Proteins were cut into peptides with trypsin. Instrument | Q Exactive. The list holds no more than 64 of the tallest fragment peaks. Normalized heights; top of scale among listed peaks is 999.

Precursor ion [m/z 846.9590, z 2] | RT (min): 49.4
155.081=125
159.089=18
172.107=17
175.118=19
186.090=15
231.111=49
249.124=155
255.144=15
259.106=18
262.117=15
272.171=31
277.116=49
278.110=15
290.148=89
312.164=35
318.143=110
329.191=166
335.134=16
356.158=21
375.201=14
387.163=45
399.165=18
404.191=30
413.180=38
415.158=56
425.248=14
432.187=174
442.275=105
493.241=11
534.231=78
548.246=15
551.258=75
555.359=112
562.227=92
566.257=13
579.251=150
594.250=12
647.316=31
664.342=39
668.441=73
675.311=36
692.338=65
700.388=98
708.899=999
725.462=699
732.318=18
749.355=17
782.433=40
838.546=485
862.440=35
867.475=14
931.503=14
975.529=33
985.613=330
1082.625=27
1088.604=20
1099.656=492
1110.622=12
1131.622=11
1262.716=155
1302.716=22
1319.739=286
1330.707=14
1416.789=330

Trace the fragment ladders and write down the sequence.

The uncharged mass of the precursor at m/z 846.9590 (2+) is 1691.903 Da.

With water plus a proton (19.018) as the starting point, the y ladder from the C-terminus reads:
y1 175.118: +156.100 = R
y2 272.171: +97.053 = P
y3 329.191: +57.020 = G
y4 442.275: +113.084 = L/I
y5 555.359: +113.084 = L/I
y6 668.441: +113.082 = L/I
y7 725.462: +57.021 = G
y8 838.546: +113.084 = L/I
y9 985.613: +147.067 = F
y10 1099.656: +114.043 = N
y11 1262.716: +163.060 = Y
y12 1319.739: +57.023 = G
y13 1416.789: +97.050 = P
Final y -> MH+: 276.12 = a gap, perhaps E + F

b series (read from the N-terminus; start 1.007, a proton):
b2 277.116: +276.109 = a gap, perhaps E + F
b(n) 594.250: +317.134 = a gap, perhaps M + W

So far the sequence reads {276.109}PGYNFLGLLLGPR, with masses in place of the unread parts. Leu and Ile weigh the same, so both are written L.

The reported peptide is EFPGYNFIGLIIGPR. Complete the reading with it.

276.109 = EF (calculated 276.111)
Peptide mass: 1691.904 Da (calculated).

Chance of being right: 0.99
Assignments:
- y1, 175.118
- y2, 272.171
- y3, 329.191
- y4, 442.275
- y5, 555.359
- y6, 668.441
- y7, 725.462
- y8, 838.546
- y9, 985.613
- y10, 1099.656
- y11, 1262.716
- y12, 1319.739
- y13, 1416.789
- y13^2, 708.899
- y14^2, 782.433
- b2, 277.116
- b5, 594.250
- y2-NH3, 255.144
- y3-NH3, 312.164
- y4-NH3, 425.248
- y10-NH3, 1082.625
- y12-NH3, 1302.716
- y13-NH3^2, 700.388
- b2-H2O, 259.106
- b3-H2O, 356.158
- b4-H2O, 413.180
- a2, 249.124
- a5, 566.257
- PG internal, 155.081
- NF internal, 262.117
- YN internal, 278.110
- PGY internal, 318.143
- GYN internal, 335.134
- NFI internal, 375.201
- PGYN internal, 432.187
- PGYNF internal, 579.251
- PGYNFI internal, 692.338